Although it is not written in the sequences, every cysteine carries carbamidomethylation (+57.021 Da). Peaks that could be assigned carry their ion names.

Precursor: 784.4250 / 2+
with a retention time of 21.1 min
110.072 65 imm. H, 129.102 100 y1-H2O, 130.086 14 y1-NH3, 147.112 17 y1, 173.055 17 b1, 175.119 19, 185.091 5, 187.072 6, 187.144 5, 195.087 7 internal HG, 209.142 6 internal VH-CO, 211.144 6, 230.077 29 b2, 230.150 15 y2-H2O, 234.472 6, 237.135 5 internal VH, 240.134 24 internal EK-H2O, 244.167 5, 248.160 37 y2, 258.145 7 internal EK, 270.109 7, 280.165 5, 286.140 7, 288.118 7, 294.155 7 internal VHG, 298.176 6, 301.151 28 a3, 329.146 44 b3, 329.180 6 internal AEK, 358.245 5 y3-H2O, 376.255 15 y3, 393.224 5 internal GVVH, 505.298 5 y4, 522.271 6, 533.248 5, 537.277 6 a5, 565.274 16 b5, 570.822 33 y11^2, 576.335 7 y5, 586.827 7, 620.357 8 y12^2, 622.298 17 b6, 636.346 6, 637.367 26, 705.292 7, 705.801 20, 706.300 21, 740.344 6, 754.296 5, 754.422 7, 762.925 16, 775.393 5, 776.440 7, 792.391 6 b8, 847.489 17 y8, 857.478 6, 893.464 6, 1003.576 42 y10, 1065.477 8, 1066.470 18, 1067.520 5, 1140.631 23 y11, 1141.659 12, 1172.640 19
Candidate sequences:
* (carb)-EGVVHGVATVAEKTK: 0.99
Elemental formula: C67H114N20O23 | Error: -0.7 ppm | Explained intensity: 68% | Neutral mass: 1566.835 Da | Stretches of unproven order: T9-V10

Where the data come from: The biological material was derived from Homo sapiens. The sample: material: lung tissue; clinical group: adjacent non-tumor lung; method: label-free LC-MS/MS, Q Exactive, basic reversed-phase fractionation; fraction: bRPLC fraction 11. Proteins were proteolysed with trypsin. The spectra were recorded with HCD fragmentation.